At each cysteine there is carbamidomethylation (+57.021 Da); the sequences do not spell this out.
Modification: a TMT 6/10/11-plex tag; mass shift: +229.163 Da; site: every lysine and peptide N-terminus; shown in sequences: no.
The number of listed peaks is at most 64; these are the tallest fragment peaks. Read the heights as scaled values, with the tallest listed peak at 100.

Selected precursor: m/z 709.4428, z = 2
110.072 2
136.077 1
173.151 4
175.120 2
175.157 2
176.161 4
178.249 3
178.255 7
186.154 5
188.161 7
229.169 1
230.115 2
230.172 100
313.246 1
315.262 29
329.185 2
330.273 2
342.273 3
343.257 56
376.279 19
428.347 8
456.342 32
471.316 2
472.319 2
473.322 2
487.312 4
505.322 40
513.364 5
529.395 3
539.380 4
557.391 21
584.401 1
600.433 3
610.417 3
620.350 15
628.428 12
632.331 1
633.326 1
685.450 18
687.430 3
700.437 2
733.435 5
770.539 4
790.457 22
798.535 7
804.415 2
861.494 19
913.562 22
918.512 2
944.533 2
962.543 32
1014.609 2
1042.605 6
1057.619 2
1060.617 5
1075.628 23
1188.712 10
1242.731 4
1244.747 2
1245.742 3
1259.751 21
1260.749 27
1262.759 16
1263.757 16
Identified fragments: {"230.12": "internal TAG", "230.17": "tag ion", "315.26": "a1", "343.26": "b1", "376.28": "y1", "428.35": "a2", "456.34": "b2", "487.31": "y2-H2O", "505.32": "y2", "529.40": "a3", "539.38": "b3-H2O", "557.39": "b3", "600.43": "a4", "610.42": "b4-H2O", "620.35": "y3", "628.43": "b4", "685.45": "b5", "700.44": "precursor-H2O++", "733.44": "y4", "770.54": "a6", "790.46": "y5", "798.54": "b6", "861.49": "y6", "913.56": "b7", "944.53": "y7-H2O", "962.54": "y7", "1014.61": "a8", "1042.61": "b8", "1057.62": "y8-H2O", "1075.63": "y8"}
Leading candidate: LITAGIDEK, probability 99%
PTMs: only the fixed ones; Precursor mass error: +8.2 ppm; Cleavages seen: 8 of 8; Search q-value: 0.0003; Protein's organism: Desulfitobacterium hafniense; Order taken from the database: none

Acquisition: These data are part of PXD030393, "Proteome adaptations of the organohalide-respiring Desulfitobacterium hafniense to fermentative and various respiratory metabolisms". The material is from Desulfitobacterium hafniense DCB-2. Sample details: strain: DCB-2; material: cells; extract: OFF-Gel peptide fraction; fraction: 02. Enzyme used for proteolysis: trypsin. These are HCD spectra acquired on Orbitrap Fusion Lumos.